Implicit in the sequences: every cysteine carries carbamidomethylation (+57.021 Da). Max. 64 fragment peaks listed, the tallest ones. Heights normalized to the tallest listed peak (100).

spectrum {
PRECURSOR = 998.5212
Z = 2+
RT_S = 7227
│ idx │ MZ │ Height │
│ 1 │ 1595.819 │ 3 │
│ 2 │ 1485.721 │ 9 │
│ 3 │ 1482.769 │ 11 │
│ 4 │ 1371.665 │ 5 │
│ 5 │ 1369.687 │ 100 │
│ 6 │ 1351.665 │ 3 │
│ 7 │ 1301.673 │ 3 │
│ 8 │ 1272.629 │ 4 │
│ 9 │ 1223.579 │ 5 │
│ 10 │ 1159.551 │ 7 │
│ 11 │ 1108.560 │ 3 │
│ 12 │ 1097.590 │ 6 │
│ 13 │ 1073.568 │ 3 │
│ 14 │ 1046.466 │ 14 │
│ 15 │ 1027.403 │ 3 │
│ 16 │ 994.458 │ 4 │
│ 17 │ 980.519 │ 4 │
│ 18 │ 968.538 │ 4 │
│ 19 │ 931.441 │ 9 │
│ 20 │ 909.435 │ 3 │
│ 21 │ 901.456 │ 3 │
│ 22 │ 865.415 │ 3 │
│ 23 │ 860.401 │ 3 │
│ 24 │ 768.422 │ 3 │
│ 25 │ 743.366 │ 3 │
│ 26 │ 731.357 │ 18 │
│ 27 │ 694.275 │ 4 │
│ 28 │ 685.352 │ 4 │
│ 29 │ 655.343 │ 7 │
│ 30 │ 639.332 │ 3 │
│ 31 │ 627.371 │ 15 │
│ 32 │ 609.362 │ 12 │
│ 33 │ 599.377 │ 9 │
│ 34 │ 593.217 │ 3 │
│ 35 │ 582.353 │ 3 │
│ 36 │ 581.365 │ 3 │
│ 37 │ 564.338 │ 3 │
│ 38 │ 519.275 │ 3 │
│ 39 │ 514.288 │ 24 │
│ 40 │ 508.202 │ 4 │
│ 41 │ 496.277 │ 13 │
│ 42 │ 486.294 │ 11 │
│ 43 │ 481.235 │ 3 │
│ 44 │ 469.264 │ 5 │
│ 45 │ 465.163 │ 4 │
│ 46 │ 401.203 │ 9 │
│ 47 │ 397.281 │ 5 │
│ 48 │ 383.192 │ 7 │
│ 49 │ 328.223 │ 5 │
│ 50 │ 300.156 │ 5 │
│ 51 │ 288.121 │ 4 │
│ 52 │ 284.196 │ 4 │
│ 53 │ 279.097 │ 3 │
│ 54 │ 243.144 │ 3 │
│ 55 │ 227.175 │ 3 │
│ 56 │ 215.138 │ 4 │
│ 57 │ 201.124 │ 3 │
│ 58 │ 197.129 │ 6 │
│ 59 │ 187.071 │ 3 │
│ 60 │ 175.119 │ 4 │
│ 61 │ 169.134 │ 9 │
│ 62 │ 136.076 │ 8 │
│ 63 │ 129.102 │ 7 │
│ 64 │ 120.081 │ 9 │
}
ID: LGETLLPLIDAEPDSAVDK
Reliability: high
Modified residues: none; Molecular formula: C88H146N20O32; Theoretical neutral mass: 1995.0412 Da; Intensity explained: 67%; Precursor neutral mass: 1995.028 Da
Peak assignments: 519.275 (y5) | 731.357 (y7) | 860.401 (y8) | 931.441 (y9) | 1046.466 (y10) | 1159.551 (y11) | 1272.629 (y12) | 1369.687 (y13) | 685.352 (y13(2+)) | 1482.769 (y14) | 300.156 (b3) | 401.203 (b4) | 514.288 (b5) | 627.371 (b6) | 129.102 (y1-H2O) | 1351.665 (y13-H2O) | 383.192 (b4-H2O) | 496.277 (b5-H2O) | 609.362 (b6-H2O) | 486.294 (a5) | 599.377 (a6) | 187.071 (int GE) | 197.129 (int TL-H2O) | 215.138 (int TL) | 227.175 (int LL) | 288.121 (int GET) | 328.223 (int TLL) | 639.332 (int PLIDAE)

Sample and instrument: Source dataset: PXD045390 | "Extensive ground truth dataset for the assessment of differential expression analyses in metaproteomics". Protein digestion was performed with trypsin. Instrument and fragmentation method: Orbitrap Exploris 480, HCD.